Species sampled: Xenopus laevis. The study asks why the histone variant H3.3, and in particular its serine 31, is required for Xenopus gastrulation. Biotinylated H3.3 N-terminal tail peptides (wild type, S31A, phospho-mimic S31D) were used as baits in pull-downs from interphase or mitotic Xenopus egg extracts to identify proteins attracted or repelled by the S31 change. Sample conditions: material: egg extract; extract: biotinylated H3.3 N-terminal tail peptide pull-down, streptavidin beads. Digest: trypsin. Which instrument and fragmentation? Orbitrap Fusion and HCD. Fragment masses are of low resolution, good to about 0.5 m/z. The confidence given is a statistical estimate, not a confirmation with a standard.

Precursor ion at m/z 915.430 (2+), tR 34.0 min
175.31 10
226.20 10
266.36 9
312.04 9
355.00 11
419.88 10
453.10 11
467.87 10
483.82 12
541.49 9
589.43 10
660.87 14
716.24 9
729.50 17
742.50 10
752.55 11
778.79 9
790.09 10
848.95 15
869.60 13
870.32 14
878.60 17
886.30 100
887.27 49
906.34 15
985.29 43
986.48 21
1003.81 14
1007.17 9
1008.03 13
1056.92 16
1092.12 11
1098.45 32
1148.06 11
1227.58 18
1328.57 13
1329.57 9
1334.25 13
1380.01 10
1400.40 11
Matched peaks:
- y8, 886.30
- y9 +V, 985.29
- y10 +L, 1098.45
- y11 +E, 1227.58
- y12 +T, 1328.57
- y13++ +E, 729.50
- b4-H2O, 355.00
- precursor-H2O++, 906.34
- y8 iso1, 887.27
- y9 iso1, 986.48
- y12 iso1, 1329.57
Top hit: AATEETELVPENENGAR
Confidence: strong
Calculated mass: 1828.8439 Da
Intensity explained: 50%
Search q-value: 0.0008
Protein: Elongation factor-like 1 (XELAEV_18018281mg, A0A974DCN9)